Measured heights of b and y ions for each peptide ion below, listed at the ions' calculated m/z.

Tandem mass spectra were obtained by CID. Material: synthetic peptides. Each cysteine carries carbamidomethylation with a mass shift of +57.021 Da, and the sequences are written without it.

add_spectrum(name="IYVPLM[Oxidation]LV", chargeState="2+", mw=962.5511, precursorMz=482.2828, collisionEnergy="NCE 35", peaks={231.170: (20, "y2"), 277.155: (22, "b2"), 376.223: (61, "b3"), 378.206: (4, "y3"), 473.276: (66, "b4"), 491.290: (2, "y4"), 586.360: (4, "b5"), 588.343: (100, "y5"), 687.411: (10, "y6"), 733.395: (46, "b6"), 846.479: (24, "b7")})

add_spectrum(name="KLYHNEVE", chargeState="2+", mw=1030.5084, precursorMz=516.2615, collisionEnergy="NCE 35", peaks={148.060: (2, "y1"), 242.186: (2, "b2"), 247.129: (7, "y2"), 376.171: (2, "y3"), 393.201: (25, "b6^2+"), 405.250: (3, "b3"), 442.735: (100, "b7^2+"), 452.214: (3, "y7^2+"), 490.214: (5, "y4"), 542.309: (7, "b4"), 627.273: (6, "y5"), 656.352: (2, "b5"), 785.394: (13, "b6"), 790.337: (6, "y6"), 884.462: (15, "b7"), 903.421: (6, "y7")})

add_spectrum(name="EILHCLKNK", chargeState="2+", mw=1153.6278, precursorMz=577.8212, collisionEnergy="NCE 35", peaks={243.134: (15, "b2"), 261.156: (15, "y2"), 389.251: (8, "y3"), 400.216: (19, "y6^2+"), 447.747: (12, "b7^2+"), 456.758: (100, "y7^2+"), 493.277: (12, "b4"), 502.335: (8, "y4"), 504.768: (27, "b8^2+"), 513.300: (23, "y8^2+"), 653.308: (8, "b5"), 662.365: (27, "y5"), 766.392: (15, "b6"), 799.424: (31, "y6"), 894.487: (15, "b7"), 912.508: (12, "y7"), 1008.530: (12, "b8")})

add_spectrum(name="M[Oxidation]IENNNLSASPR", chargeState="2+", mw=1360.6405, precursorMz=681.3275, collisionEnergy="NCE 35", peaks={261.127: (21, "b2"), 272.172: (55, "y2"), 359.204: (91, "y3"), 390.169: (21, "b3"), 430.241: (29, "y4"), 504.212: (10, "b4"), 517.273: (100, "y5"), 551.268: (6, "y10^2+"), 607.810: (4, "y11^2+"), 618.255: (25, "b5"), 630.357: (21, "y6"), 732.298: (10, "b6"), 744.400: (22, "y7"), 845.382: (35, "b7"), 858.443: (34, "y8"), 932.414: (8, "b8"), 972.486: (51, "y9"), 1003.451: (31, "b9"), 1090.483: (27, "b10"), 1101.528: (71, "y10"), 1187.536: (1, "b11")})

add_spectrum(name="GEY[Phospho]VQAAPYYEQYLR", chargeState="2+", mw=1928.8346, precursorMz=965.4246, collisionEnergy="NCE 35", peaks={430.101: (12, "b3"), 451.266: (2, "y3"), 529.169: (6, "b4"), 579.325: (3, "y4"), 657.228: (4, "b5"), 701.344: (1, "y11^2+"), 708.367: (5, "y5"), 728.265: (15, "b6"), 799.302: (44, "b7"), 871.431: (4, "y6"), 872.393: (5, "y13^2+"), 896.355: (2, "b8"), 936.914: (1, "y14^2+"), 1034.494: (2, "y7"), 1059.418: (3, "b9"), 1131.547: (100, "y8"), 1202.584: (32, "y9"), 1222.482: (3, "b10"), 1273.621: (13, "y10"), 1351.524: (2, "b11"), 1401.680: (8, "y11"), 1479.583: (1, "b12"), 1500.748: (3, "y12"), 1755.730: (2, "b14")})

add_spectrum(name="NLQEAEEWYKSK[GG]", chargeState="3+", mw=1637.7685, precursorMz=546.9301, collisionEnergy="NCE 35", peaks={228.134: (9, "b2"), 320.177: (4, "y4^2+"), 356.193: (4, "b3"), 413.216: (11, "y5^2+"), 476.283: (16, "y3"), 477.738: (4, "y6^2+"), 485.235: (4, "b4"), 556.273: (2, "b5"), 577.777: (5, "y8^2+"), 639.346: (18, "y4"), 642.299: (21, "y9^2+"), 685.315: (4, "b6"), 689.817: (10, "b11^2+"), 706.328: (100, "y10^2+"), 762.870: (10, "y11^2+"), 814.358: (6, "b7"), 825.425: (6, "y5"), 954.468: (1, "y6"), 1000.437: (3, "b8")})

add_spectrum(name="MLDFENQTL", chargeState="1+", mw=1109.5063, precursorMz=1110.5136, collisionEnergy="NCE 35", peaks={360.159: (4, "b3"), 475.251: (9, "y4"), 507.227: (4, "b4"), 604.294: (6, "y5"), 636.270: (14, "b5"), 750.313: (22, "b6"), 751.362: (13, "y6"), 866.389: (11, "y7"), 878.371: (84, "b7"), 979.473: (100, "y8")})

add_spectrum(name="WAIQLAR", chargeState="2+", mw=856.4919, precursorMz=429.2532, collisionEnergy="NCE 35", peaks={175.119: (7, "y1"), 246.156: (11, "y2"), 258.124: (57, "b2"), 300.695: (7, "y5^2+"), 359.240: (19, "y3"), 371.208: (18, "b3"), 487.299: (48, "y4"), 499.266: (6, "b4"), 600.383: (100, "y5"), 612.350: (5, "b5"), 671.420: (21, "y6"), 683.388: (3, "b6")})

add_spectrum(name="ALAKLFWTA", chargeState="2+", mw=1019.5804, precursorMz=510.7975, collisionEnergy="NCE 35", peaks={185.128: (10, "b2"), 191.103: (12, "y2"), 256.166: (3, "b3"), 377.182: (31, "y3"), 383.218: (2, "y6^2+"), 384.261: (7, "b4"), 415.750: (3, "b7^2+"), 418.737: (2, "y7^2+"), 466.274: (100, "b8^2+"), 475.279: (5, "y8^2+"), 497.345: (19, "b5"), 524.250: (8, "y4"), 637.334: (4, "y5"), 644.413: (54, "b6"), 765.429: (6, "y6"), 830.492: (41, "b7"), 836.466: (42, "y7"), 931.540: (5, "b8")})

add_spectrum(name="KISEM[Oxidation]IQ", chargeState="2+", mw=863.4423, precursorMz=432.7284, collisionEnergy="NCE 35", peaks={147.076: (32, "y1"), 242.186: (13, "b2"), 260.160: (19, "y2"), 303.152: (2, "b5^2+"), 329.218: (8, "b3"), 359.694: (8, "b6^2+"), 407.196: (10, "y3"), 458.261: (9, "b4"), 536.238: (6, "y4"), 605.296: (24, "b5"), 623.271: (24, "y5"), 718.380: (100, "b6"), 736.355: (2, "y6")})

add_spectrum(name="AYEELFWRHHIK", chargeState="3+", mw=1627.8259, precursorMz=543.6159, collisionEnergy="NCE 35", peaks={235.108: (10, "b2"), 364.150: (2, "b3"), 397.256: (1, "y3"), 438.751: (2, "y6^2+"), 493.193: (3, "b4"), 512.285: (7, "y7^2+"), 534.315: (5, "y4"), 568.827: (8, "y8^2+"), 616.796: (1, "b9^2+"), 633.349: (15, "y9^2+"), 685.325: (2, "b10^2+"), 690.416: (2, "y5"), 697.870: (100, "y10^2+"), 741.867: (5, "b11^2+"), 779.402: (18, "y11^2+")})

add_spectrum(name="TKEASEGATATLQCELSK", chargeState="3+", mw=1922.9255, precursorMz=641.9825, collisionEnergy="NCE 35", peaks={230.150: (6, "b2"), 234.145: (14, "y2"), 347.229: (12, "y3"), 359.193: (3, "b3"), 382.684: (10, "y6^2+"), 387.685: (2, "b8^2+"), 430.230: (6, "b4"), 438.209: (7, "b9^2+"), 439.226: (16, "y7^2+"), 473.727: (10, "b10^2+"), 476.271: (10, "y4"), 489.750: (17, "y8^2+"), 517.262: (7, "b5"), 524.251: (13, "b11^2+"), 525.268: (13, "y9^2+"), 575.792: (12, "y10^2+"), 580.793: (39, "b12^2+"), 611.311: (5, "y11^2+"), 636.302: (73, "y5"), 646.304: (2, "b6"), 703.326: (4, "b7"), 704.343: (2, "y13^2+"), 724.838: (7, "b14^2+"), 747.859: (11, "y14^2+"), 764.361: (100, "y6"), 774.363: (21, "b8"), 783.377: (3, "y15^2+"), 789.359: (16, "b15^2+"), 845.901: (42, "b16^2+"), 847.899: (4, "y16^2+"), 875.411: (11, "b9"), 877.445: (28, "y7"), 889.417: (36, "b17^2+"), 946.448: (10, "b10"), 978.492: (29, "y8"), 1047.495: (6, "b11"), 1049.530: (7, "y9"), 1150.577: (2, "y10"), 1160.579: (3, "b12")})